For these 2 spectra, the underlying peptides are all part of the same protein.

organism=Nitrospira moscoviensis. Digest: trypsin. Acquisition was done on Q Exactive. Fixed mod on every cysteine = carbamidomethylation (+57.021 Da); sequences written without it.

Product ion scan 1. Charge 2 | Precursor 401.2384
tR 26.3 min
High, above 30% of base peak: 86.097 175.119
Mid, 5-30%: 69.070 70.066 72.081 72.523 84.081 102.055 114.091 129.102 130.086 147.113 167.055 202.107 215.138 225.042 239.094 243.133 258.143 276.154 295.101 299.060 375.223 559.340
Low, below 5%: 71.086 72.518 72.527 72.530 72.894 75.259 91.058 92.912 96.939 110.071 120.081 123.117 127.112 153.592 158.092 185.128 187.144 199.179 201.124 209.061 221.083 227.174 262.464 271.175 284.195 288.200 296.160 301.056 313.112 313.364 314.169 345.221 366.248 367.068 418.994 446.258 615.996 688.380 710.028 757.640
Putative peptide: IEIAVEK (almost certain, 99%)
Marked peaks: immonium V (72.081), immonium K-NH3 (84.081), immonium L/I (86.097), immonium E (102.055), y1-H2O+ (129.102), y1-NH3+ (130.086), y1+ (147.113), internal-IA (185.128), a2+ (215.138), b2+ (243.133), y2-H2O+ (258.143), y5-H2O++ (271.175), y2+ (276.154), internal-IAV (284.195), internal-EIA-H2O (296.160), internal-EIA (314.169), y3+ (375.223), y4+ (446.258), y5+ (559.340), y6+ (688.380)

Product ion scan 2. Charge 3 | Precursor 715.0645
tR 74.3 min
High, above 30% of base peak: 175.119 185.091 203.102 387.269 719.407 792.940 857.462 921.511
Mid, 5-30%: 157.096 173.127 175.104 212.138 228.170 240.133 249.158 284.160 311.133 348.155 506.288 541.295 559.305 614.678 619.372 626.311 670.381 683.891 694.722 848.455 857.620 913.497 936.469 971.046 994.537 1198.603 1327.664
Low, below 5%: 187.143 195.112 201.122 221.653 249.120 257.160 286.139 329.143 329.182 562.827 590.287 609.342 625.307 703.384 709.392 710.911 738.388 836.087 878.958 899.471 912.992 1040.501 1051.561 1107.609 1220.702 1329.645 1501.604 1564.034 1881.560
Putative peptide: TTVKEFAELIGQRPADIVR (almost certain, 99%)
Marked peaks: internal-TV-CO (173.127), a2+ (175.104), y1+ (175.119), b2-H2O+ (185.091), internal-TV (201.122), b2+ (203.102), internal-VK (228.170), y2-NH3+ (257.160), b3-H2O+ (284.160), internal-EFA (348.155), y3+ (387.269), y9++ (506.288), b5-H2O+ (541.295), b5+ (559.305), y10++ (562.827), y16+++ (614.678), y11++ (619.372), y6+ (670.381), y12++ (683.891), parent-NH3+++ (709.392), y13++ (719.407), y14++ (792.940), y15-H2O++ (848.455), y15++ (857.462), b16++ (878.958), y16-NH3++ (912.992), y16-NH3++ 13C (913.497), y16++ (921.511), y17++ (971.046), y9-NH3+ (994.537), y10-NH3+ (1107.609), y11-NH3+ (1220.702)

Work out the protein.
Translation initiation factor IF-2 (infB, A0A0K2GJQ7).

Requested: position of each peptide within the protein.
TTVKEFAELIGQRPADIVR (262-280), IEIAVEK (311-317).

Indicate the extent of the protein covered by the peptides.
covered=26; length=838 residues; coverage=3%